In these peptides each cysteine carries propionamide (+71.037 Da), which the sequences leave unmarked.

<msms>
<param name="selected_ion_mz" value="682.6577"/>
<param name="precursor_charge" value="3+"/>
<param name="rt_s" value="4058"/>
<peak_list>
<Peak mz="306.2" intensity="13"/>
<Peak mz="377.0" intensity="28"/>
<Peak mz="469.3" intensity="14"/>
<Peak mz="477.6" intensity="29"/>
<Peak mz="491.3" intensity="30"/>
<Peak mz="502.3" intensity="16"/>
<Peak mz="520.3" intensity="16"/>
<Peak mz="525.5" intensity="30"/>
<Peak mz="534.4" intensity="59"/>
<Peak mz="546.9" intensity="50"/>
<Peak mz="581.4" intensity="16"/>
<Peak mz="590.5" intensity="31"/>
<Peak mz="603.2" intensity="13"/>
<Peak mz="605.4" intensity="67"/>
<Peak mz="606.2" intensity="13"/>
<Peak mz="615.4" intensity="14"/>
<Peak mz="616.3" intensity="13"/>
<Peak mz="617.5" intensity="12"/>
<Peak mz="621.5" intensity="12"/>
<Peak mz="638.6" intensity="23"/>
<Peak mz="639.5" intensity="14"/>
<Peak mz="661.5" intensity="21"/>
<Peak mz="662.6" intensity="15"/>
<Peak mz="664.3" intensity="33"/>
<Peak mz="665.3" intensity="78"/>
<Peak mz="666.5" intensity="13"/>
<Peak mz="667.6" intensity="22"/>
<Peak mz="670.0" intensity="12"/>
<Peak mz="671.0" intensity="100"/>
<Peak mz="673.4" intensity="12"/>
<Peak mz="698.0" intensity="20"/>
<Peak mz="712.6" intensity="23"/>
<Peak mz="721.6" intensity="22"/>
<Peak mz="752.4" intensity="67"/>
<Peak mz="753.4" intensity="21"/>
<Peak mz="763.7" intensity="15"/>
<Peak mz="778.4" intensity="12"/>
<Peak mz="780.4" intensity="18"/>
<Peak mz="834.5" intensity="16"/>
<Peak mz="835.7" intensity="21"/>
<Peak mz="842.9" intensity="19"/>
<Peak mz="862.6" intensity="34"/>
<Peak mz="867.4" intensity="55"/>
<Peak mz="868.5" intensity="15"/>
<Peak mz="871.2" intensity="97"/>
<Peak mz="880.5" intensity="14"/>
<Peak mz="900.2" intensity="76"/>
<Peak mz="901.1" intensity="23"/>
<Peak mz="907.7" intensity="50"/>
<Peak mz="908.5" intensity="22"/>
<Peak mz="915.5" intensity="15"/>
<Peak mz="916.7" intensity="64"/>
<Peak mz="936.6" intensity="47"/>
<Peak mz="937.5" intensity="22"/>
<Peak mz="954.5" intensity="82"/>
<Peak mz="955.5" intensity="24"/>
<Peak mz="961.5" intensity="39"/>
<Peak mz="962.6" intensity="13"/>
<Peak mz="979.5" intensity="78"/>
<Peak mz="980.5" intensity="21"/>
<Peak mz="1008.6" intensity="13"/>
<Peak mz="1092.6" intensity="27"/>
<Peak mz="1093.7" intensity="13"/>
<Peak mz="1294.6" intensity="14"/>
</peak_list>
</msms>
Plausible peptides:
#1 LTFGTTSDGVLSDFNNAMR (prob. 0.99)
Modified residues: none
Formula: C87H136N24O31S
Calculated monoisotopic mass: 2044.9524 Da
Neutral mass: 2044.951 Da
Residues the ladder does not order: L1-T2, G4-T5, D8-G9
Annotation:
mz,ion
306.2,y2
377.0,y6(2+)
491.3,y4
502.3,b5-18
520.3,b5
534.4,y9(2+)
546.9,b11(2+)
581.4,b12-18(2+)
590.5,b12(2+)
605.4,y5
606.2,y5 iso1
621.5,b6
670.0,y12(2+)
712.6,b14-18(2+)
721.6,b14(2+)
752.4,y6
753.4,y6 iso1
778.4,b15(2+)
835.7,b16(2+)
842.9,y16(2+)
867.4,y7
868.5,y7 iso1
871.2,b17(2+)
880.5,b9
916.7,y17(2+)
936.6,b18(2+)
954.5,y8
955.5,y8 iso1
961.5,b10-18
962.6,b10-18 iso1
979.5,b10
980.5,b10 iso1
1092.6,b11
1093.7,b11 iso1
1294.6,b13

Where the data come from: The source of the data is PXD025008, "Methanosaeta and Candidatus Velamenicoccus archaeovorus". Recorded for this sample: run type: fraction series; organism: Methanosaeta and Candidatus Velamenicoccus archaeovorus (enrichment culture); material: cells; medium: methanogenic medium with limonene as carbon source; fraction: gel slice 02. Digestion protease: trypsin. Which instrument and fragmentation? LTQ Orbitrap Velos and CID. Fragment masses are of low resolution, good to about 0.5 m/z.